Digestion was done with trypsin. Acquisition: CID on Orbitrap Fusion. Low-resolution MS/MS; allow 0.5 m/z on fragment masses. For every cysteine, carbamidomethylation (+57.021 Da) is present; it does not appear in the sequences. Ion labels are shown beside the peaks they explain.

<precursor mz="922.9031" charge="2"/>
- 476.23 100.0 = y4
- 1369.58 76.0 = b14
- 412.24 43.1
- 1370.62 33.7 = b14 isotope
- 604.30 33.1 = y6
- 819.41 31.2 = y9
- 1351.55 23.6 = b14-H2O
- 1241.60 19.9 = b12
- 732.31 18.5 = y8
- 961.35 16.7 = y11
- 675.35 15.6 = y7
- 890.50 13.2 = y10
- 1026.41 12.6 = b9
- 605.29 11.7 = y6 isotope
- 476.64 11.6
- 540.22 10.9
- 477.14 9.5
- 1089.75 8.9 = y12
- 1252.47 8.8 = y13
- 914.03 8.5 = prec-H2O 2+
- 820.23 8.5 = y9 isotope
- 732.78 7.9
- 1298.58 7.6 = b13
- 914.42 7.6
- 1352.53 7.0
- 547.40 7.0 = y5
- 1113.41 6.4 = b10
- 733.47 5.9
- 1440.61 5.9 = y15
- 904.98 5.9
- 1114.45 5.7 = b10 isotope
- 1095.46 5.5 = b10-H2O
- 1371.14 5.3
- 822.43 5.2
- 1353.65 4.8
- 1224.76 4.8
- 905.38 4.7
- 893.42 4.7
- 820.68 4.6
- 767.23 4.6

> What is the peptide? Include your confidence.
CIMSTYQAASGAGAPGM(+15.99)R
Confidence: almost certain, 99%

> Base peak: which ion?
For m/z 476.23, the assignment is y4: the last 4 residues (PGMR), charge 1+.

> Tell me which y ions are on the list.
y4, y5, y6, y7, y8, y9, y10, y11, y12, y13 and y15.

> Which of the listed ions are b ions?
b9, b10, b12, b13 and b14.